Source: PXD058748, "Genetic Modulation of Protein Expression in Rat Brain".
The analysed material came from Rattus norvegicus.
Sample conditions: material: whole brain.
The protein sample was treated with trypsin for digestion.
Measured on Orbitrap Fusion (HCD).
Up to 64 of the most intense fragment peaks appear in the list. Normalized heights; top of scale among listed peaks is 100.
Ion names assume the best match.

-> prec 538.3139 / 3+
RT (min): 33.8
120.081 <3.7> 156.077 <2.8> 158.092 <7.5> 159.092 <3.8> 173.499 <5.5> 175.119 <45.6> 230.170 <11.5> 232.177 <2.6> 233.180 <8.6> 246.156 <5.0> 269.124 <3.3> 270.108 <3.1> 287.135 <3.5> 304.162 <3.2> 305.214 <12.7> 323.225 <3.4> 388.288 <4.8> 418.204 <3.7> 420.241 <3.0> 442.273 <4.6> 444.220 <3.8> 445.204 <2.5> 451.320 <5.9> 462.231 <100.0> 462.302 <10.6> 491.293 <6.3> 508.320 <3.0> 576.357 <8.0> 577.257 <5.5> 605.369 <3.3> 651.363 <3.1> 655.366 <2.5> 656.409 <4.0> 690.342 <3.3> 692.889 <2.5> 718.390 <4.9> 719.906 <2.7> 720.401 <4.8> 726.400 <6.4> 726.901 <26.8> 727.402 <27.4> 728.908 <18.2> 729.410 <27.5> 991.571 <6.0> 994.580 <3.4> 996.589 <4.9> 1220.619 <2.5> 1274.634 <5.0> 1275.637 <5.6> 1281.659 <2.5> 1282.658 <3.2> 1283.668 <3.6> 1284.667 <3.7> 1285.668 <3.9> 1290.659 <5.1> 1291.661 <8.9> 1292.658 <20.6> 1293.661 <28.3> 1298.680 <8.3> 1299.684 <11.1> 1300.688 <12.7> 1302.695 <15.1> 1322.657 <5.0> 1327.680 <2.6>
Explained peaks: 158.092 (y1-NH3); 159.092 (W immonium); 175.119 (y1); 287.135 (y2-NH3); 304.162 (y2); 305.214 (whole tag); 444.220 (y4-H2O); 445.204 (y4-NH3); 462.231 (y4); 462.302 (b2²⁺); 491.293 (b1); 576.357 (b4²⁺); 577.257 (y5); 690.342 (y6); 719.906 (b7²⁺)
Candidate sequences:
1. [TMTpro]-WK[TMTpro]IDGTER (confidence 99%)
Formula: C60[13C]14H119N15[15N]4O20; Calculated mass: 1611.9230 Da; Precursor error: -1.9 ppm; Intensity explained: 37%; Bonds covered: 6 of 7